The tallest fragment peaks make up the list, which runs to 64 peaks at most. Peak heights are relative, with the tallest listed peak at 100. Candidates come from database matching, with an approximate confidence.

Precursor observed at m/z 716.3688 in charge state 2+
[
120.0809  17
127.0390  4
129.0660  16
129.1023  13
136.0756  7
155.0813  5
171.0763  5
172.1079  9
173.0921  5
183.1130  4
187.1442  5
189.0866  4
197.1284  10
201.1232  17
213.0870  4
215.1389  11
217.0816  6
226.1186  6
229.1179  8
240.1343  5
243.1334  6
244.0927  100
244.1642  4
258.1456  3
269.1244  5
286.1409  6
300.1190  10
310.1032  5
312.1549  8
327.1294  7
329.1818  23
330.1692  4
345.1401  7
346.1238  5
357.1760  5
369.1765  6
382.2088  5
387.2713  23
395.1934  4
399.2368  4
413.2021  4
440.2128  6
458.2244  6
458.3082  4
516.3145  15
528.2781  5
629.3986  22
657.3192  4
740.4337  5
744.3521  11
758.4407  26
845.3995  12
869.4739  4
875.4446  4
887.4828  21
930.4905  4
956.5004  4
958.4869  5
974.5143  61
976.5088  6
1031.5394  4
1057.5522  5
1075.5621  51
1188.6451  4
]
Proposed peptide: AGDLTSEELERIV
Confidence in the match: confident, 99%
Other candidates: none
Modifications: none; Error: -1.6 ppm; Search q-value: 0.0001; Protein: 40S ribosomal protein S18 (AA0117_g1070, A0A177DXZ8); Protein positions: 58-70; Stretches of unproven order: A1-G2, R11-V13
Peak assignments: 387.27 -> y3 | 516.31 -> y4 | 629.40 -> y5 | 758.44 -> y6 | 887.48 -> y7 | 974.51 -> y8 | 1075.56 -> y9 | 1188.65 -> y10 | 129.07 -> b2 | 244.09 -> b3 | 357.18 -> b4 | 458.22 -> b5 | 740.43 -> y6-H2O | 869.47 -> y7-H2O | 956.50 -> y8-H2O | 1057.55 -> y9-H2O | 440.21 -> b5-H2O | 329.18 -> a4 | 171.08 -> internal-TS-H2O | 187.14 -> internal-LT-CO | 189.09 -> internal-TS | 197.13 -> internal-LT-H2O | 201.12 -> internal-DL-CO | 215.14 -> internal-LT | 217.08 -> internal-SE | 229.12 -> internal-DL | 243.13 -> internal-EL | 286.14 -> internal-GDL | 346.12 -> internal-SEE | 399.24 -> internal-LER | 528.28 -> internal-ELER

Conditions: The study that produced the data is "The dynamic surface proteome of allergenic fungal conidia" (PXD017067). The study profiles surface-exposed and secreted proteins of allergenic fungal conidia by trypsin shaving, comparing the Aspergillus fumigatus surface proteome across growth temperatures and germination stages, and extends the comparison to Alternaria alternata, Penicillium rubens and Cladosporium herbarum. Experimental condition: organism: Alternaria alternata; material: resting conidia. Protease for the digest: trypsin. These spectra were measured on Q Exactive.